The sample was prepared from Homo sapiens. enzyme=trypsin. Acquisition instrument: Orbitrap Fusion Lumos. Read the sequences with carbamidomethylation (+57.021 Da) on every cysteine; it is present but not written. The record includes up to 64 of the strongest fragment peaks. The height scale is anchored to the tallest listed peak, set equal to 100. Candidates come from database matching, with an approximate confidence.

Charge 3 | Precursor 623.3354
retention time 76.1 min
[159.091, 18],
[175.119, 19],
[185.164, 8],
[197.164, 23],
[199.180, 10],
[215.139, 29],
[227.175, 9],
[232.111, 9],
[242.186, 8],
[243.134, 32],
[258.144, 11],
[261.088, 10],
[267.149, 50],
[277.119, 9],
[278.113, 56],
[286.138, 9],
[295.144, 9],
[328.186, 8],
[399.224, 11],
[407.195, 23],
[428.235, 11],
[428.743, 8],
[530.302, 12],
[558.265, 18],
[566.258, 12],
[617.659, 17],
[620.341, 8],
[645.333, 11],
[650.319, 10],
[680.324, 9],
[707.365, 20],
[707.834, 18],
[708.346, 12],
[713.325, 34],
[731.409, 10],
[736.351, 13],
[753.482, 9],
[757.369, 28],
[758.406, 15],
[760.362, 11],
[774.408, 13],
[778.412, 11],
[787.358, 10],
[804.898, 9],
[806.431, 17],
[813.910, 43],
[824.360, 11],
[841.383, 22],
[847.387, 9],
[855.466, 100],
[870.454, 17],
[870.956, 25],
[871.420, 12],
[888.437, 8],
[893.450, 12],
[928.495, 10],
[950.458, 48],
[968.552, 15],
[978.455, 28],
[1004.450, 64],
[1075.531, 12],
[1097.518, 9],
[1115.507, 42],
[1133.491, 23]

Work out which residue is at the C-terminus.
That is lysine (K).

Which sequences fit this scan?
KLLVDAIHNQLTDMEK, very high, 99%

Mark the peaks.
ion	m/z
y3 +MEK	407.20
y6 +LTD	736.35
y8 +NQ	978.46
y9 +H	1115.51
y9^2	558.27
y11^2 +AI	650.32
y12^2 +D	707.83
y13^2 +V	757.37
y14^2 +L	813.91
y15^2 +L	870.45
b2 +KL	242.19
b7	753.48
b13^2	731.41
y2-18	258.14
y7-17	847.39
y9-18	1097.52
y14-18^2	804.90
p-17^3	617.66
VDA internal	286.14
LVD internal	328.19
LVDA internal	399.22
y15^2 M+1	870.96